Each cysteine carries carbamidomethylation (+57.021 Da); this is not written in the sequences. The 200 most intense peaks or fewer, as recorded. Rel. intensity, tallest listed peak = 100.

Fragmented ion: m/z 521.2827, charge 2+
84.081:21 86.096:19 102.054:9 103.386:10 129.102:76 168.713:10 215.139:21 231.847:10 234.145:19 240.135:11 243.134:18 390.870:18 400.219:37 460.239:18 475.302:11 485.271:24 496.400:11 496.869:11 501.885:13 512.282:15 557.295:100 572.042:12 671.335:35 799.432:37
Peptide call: IEKNPPESK (confident, 99%)
Calculated mass: 1040.5502 Da | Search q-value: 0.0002 | Measured neutral mass: 1040.551 Da | Order not shown by the fragments: I1-E2, P6-E7, S8-K9
Peak labels:
Imm-K-NH3 84.081
Imm-L/I 86.096
Imm-E 102.054
y_1-H2O 129.102
a_2 215.139
y_2 234.145
b_2 243.134
y_7++ 400.219
y_4 460.239
b_4 485.271
prec-H2O++ 512.282
y_5 557.295
y_6 671.335
y_7 799.432

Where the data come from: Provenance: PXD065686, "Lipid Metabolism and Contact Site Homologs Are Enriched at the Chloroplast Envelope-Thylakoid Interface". This sample is of Lathyrus oleraceus origin. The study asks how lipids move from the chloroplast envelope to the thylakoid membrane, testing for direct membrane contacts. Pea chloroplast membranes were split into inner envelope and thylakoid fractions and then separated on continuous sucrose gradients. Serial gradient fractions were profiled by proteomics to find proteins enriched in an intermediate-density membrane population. Sample conditions: material: chloroplast membrane fraction; extract: sucrose gradient membrane fraction, in-gel tryptic digest. Digested with trypsin. Note that the instrument was Orbitrap Eclipse.